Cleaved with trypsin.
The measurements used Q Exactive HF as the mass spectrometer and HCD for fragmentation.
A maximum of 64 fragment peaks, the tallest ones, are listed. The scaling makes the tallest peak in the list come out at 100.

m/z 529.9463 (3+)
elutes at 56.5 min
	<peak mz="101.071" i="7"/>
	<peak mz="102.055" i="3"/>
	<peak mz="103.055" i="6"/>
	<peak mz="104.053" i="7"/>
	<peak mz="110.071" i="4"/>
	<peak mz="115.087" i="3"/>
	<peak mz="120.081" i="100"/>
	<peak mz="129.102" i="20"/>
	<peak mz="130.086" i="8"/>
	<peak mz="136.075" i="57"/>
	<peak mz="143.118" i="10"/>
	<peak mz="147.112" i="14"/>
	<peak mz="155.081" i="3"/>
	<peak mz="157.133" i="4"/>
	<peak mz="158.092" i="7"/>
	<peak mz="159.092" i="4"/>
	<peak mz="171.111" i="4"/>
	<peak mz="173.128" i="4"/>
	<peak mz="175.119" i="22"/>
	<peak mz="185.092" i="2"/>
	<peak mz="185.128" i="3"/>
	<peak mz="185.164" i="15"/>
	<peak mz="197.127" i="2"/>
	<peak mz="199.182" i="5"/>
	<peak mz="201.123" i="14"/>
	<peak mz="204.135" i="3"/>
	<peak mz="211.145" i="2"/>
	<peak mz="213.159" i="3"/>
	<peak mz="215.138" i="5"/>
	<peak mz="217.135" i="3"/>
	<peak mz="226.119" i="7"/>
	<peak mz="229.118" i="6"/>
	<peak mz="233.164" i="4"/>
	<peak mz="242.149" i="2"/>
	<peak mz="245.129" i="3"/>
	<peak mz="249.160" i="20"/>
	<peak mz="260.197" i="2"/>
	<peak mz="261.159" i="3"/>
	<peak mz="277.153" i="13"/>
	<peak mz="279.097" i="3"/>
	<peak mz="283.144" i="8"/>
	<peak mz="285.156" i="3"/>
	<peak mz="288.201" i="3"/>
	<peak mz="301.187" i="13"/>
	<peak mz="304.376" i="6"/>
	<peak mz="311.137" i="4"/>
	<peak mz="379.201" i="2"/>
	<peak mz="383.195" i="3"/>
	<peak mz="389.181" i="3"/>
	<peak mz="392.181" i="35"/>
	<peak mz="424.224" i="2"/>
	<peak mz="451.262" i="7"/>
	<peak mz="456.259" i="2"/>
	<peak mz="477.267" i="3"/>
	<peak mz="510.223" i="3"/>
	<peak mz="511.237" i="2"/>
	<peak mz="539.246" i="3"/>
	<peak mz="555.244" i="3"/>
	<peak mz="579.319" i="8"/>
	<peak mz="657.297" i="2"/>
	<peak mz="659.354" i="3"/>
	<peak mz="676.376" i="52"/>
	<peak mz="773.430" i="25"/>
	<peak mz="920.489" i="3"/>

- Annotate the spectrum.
    175.119 y1 +R
  288.201 y2 +L
  451.262 y3 +Y
  579.319 y4 +Q
  676.376 y5 +P
  773.430 y6 +P
  920.489 y7 +F
  277.153 b2 +IY
  392.181 b3 +D
  158.092 y1-NH3
  659.354 y5-NH3
  249.160 a2
  201.123 int DI-CO
  226.119 int PQ
  229.118 int DI
  245.129 int FP
  279.097 int YD
  283.144 int YF-CO
  311.137 int YF
  389.181 int PQY
  424.224 int IYF
  539.246 int DIYF
  555.244 int YDIY
  101.071 immonium Q
  120.081 immonium F
  136.075 immonium Y

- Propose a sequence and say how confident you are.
  IYDIYFPPQYLR
Confidence in the match: confident

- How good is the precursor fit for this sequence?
  With a calculated m/z of 529.9450, the error comes to +2.4 ppm.

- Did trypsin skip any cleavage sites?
  No missed sites.

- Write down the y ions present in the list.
  y1, y2, y3, y4, y5, y6 and y7.

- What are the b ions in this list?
  b2 and b3.